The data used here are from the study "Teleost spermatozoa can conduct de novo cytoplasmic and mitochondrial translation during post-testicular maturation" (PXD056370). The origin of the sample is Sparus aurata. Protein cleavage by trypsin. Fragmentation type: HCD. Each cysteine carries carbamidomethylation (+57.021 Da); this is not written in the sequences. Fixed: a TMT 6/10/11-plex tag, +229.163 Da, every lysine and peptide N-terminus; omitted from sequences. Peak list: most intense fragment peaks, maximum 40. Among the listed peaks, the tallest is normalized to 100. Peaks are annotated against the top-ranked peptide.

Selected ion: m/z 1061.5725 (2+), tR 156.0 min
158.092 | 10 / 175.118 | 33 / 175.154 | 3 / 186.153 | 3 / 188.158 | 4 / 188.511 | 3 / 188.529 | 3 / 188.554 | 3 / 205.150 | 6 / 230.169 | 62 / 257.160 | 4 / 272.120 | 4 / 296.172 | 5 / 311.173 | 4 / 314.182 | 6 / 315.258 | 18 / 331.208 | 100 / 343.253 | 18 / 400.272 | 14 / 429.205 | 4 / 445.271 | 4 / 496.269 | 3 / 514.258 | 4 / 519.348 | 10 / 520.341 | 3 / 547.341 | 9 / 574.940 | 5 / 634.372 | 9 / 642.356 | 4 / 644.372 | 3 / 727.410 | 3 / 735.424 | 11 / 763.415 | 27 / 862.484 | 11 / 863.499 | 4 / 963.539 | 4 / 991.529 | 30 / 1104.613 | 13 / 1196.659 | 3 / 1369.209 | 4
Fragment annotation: y1-NH3 158.092; y1 175.118; whole tag 230.169; y2-NH3 257.160; int(VDG) 272.120; y3-NH3 314.182; a1 315.258; y3 331.208; b1 343.253; b2 400.272; y4-NH3 429.205; a3 519.348; b3 547.341; b4 634.372; y6 644.372; y7-CH4SO 727.410; a5 735.424; b5 763.415; b6 862.484; b6 13C 863.499; a7 963.539; b7 991.529; b8 1104.613; y11-CH4SO 1196.659
Best candidate: LGFSEVELVQM(ox)VVDGVR
Probability: 99%
Alternative assignments: -
Mods: oxidation on M11 | Bonds covered: 11 of 16 | Protein match: creatine kinase (CKB, A0A671XBF3) | Protein positions: 348-364 | Species: Sparus aurata | Observed mass: 2121.130 Da